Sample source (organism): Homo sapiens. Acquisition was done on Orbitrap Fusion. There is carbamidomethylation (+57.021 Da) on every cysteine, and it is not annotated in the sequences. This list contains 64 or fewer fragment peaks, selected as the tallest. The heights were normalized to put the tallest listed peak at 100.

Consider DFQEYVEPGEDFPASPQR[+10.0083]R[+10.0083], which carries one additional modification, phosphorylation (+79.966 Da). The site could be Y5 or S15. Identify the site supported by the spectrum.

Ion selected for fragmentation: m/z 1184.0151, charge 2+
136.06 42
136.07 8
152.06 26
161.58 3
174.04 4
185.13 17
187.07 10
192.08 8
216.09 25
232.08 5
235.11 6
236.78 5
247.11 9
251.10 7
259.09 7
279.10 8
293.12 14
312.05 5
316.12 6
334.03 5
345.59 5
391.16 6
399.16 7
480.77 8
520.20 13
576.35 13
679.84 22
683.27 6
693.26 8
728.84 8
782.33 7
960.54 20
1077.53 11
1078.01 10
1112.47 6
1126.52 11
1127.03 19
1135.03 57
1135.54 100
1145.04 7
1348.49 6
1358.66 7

The modification lies on S15, hence DFQEYVEPGEDFPAS[+79.9663]PQR[+10.0083]R[+10.0083]. The ion evidence from b5 at 683.27, y12²⁺ at 728.84 and b6 at 782.33 matches a modified S15 and not a modification on Y5.

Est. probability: 0.99
Peaks accounted for: 185.13 = y1 +R[+10.0083]; 576.35 = y4 +PQR[+10.0083]; 728.84 = y12²⁺; 1126.52 = y18²⁺; 391.16 = b3 +DFQ; 520.20 = b4 +E; 683.27 = b5 +Y; 782.33 = b6 +V; 960.54 = y8-H3PO4; 1358.66 = y12-H3PO4; 679.84 = y12-H3PO4²⁺; 1077.53 = y18-H3PO4²⁺; 235.11 = a2; 1135.03 = precursor-H3PO4²⁺; 399.16 = internal PGED; 136.07 = imm(Y); 1078.01 = y18-H3PO4²⁺ 13C; 1127.03 = y18²⁺ 13C; 1135.54 = precursor-H3PO4²⁺ 13C